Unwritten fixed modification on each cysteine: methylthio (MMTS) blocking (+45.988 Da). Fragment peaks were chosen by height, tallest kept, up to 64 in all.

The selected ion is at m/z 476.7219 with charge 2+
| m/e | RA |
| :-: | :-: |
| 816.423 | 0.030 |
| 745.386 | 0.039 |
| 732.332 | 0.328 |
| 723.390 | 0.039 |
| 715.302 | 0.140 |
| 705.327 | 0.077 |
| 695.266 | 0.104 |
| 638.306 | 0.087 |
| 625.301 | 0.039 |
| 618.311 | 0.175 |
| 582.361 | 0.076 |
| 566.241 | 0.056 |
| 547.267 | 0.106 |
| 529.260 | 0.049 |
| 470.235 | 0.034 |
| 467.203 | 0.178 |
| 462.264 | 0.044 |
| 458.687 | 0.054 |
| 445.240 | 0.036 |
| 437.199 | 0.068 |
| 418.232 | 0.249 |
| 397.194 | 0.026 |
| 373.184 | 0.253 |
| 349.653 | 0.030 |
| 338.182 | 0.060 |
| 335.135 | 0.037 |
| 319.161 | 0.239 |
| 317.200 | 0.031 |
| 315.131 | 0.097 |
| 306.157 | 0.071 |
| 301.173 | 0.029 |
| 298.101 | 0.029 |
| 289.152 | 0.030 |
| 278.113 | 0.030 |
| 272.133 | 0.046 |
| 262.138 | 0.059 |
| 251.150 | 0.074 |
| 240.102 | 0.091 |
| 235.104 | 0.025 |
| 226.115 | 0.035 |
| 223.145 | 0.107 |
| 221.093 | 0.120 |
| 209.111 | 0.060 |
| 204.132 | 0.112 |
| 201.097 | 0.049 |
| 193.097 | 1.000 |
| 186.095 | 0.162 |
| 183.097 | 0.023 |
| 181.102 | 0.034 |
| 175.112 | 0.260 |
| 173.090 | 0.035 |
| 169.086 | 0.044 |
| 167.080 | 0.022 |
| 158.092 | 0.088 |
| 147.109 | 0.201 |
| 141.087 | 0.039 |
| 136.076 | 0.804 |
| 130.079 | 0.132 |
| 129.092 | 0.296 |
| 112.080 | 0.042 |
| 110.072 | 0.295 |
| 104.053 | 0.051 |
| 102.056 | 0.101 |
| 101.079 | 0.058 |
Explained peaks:
E immonium: 102.056
Y immonium: 136.076
a2: 193.097
b2: 221.093
y2: 262.138
int(NAE): 315.131
y3: 319.161
b3: 335.135
y4: 418.232
y5-H2O: 529.260
y5: 547.267
y6: 618.311
Top hit: GYNAEVGDK, 99%
Calculated monoisotopic mass: 951.4298 Da
Intensity explained: 41%
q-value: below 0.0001

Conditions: Sample species: Gallus gallus. Conditions of this sample: strain: specific-pathogen-free White Leghorn; material: spleen; time: 4 days post-infection. Digestion: trypsin. Spectrometer: Q Exactive.